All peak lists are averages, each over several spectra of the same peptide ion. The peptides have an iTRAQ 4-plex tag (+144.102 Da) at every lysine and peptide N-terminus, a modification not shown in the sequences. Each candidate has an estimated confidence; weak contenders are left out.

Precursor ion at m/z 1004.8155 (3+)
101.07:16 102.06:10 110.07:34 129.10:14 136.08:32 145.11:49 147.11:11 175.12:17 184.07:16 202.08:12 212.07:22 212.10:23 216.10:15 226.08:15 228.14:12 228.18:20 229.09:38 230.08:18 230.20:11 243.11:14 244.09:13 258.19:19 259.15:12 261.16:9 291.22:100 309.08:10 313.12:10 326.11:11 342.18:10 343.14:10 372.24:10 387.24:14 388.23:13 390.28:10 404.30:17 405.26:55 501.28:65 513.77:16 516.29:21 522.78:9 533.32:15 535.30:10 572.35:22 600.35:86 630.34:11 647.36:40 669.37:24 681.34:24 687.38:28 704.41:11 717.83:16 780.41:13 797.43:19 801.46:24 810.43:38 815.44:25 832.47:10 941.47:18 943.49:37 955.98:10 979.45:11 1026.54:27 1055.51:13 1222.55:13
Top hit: IENVSQQTIESNQNNNNMYNQNK (very high, 99%)
Intensity explained: 68%
Cleavages seen: 14 of 22
Order not fixed by the main ion series: T8-N16
Fragment annotation:
101.07 16 Q immonium
102.06 10 E immonium
110.07 34 ?
129.10 14 ?
136.08 32 Y immonium
145.11 49 intact tag
147.11 11 ?
175.12 17 ?
184.07 16 internal SN-H2O
202.08 12 internal SN
212.07 22 ?
212.10 23 ?
216.10 15 internal SQ
226.08 15 internal EN-H2O
228.14 12 ?
228.18 20 ?
229.09 38 internal NN
230.08 18 ?
230.20 11 a1
243.11 14 internal NQ
244.09 13 internal EN
258.19 19 b1
259.15 12 ?
261.16 9 ?
291.22 100 y1
309.08 10 ?
313.12 10 ?
326.11 11 ?
342.18 10 ?
343.14 10 internal NNN
372.24 10 ?
387.24 14 b2
388.23 13 y2-NH3
390.28 10 ?
404.30 17 ?
405.26 55 y2
501.28 65 b3
513.77 16 ?
516.29 21 y3-NH3
522.78 9 ?
533.32 15 y3
535.30 10 ?
572.35 22 a4
600.35 86 b4
630.34 11 y4-NH3
647.36 40 y4
669.37 24 b5-H2O
681.34 24 ?
687.38 28 b5
704.41 11 ?
717.83 16 ?
780.41 13 ?
797.43 19 b6-H2O
801.46 24 ?
810.43 38 y5
815.44 25 b6
832.47 10 ?
941.47 18 y6
943.49 37 b7
955.98 10 ?
979.45 11 ?
1026.54 27 b8-H2O
1055.51 13 y7
1222.55 13 ?

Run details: The sample under study is from Plasmodium falciparum. Ion dissociation was performed by HCD.